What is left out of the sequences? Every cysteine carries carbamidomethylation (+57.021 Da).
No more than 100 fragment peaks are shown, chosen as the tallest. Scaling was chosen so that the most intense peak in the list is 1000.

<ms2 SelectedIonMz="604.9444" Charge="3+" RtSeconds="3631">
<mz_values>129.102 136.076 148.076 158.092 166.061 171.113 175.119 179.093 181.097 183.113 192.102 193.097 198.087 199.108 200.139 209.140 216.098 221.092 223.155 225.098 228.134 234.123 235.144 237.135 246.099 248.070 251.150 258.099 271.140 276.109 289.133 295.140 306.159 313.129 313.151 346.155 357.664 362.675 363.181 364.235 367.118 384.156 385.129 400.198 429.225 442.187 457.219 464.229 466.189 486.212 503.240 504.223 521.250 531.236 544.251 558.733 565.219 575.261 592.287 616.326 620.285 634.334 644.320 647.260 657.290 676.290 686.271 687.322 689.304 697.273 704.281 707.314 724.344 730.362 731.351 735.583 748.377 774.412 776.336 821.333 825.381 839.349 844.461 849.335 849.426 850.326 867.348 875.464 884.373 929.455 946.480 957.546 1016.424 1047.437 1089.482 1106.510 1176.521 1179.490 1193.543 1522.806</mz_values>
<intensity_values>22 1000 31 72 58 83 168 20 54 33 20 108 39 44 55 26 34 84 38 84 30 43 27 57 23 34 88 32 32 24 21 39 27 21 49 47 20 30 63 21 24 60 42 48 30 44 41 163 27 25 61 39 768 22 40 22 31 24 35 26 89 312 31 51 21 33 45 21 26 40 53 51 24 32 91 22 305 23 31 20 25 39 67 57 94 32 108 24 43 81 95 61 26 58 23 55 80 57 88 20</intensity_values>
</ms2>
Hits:
- YGYVHSCPTNLGTGMR | 0.99
Modified residues: only the fixed ones; Chemical formula: C77H117N23O24S2; Error: +1.7 ppm; Matched intensity: 78%; Measured neutral mass: 1811.811 Da; Stretches of unproven order: V4-H5
What each peak is: immonium Y (136.076) | y1-17 (158.092) | int LG (171.113) | y1 (175.119) | int PT-18 (181.097) | a2 (193.097) | int TN-18 (198.087) | int PT (199.108) | int NL-28 (200.139) | int VH-28 (209.140) | int TN (216.098) | b2 (221.092) | int HS (225.098) | int NL (228.134) | int VH (237.135) | int SC (248.070) | y2-17 (289.133) | int PTN-18 (295.140) | y2 (306.159) | int PTN (313.151) | y3-17 (346.155) | y3 (363.181) | int HSC-18 (367.118) | b3 (384.156) | int HSC (385.129) | int YVH (400.198) | int GYVH (457.219) | y4 (464.229) | y5-18 (503.240) | y5-17 (504.223) | y5 (521.250) | a5 (592.287) | y6-18 (616.326) | b5 (620.285) | y6 (634.334) | y12-17^2+ (657.290) | b6-18 (689.304) | b6 (707.314) | y7-18 (730.362) | y7-17 (731.351) | y7 (748.377) | y15^2+ (825.381) | a7 (839.349) | b7-18 (849.335) | y8 (849.426) | b7 (867.348) | y9-17 (929.455) | y9 (946.480) | b9-18 (1047.437) | y10-17 (1089.482) | y10 (1106.510) | y11-17 (1176.521) | b10 (1179.490) | y11 (1193.543)

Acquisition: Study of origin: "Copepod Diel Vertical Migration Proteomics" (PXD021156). The sample: organism: Pleuromamma xiphias; material: whole body (single copepod); setting: open ocean, subtropical Atlantic, plankton tow. The peptides result from digestion with trypsin. Instrument: Q Exactive (fragmentation by HCD).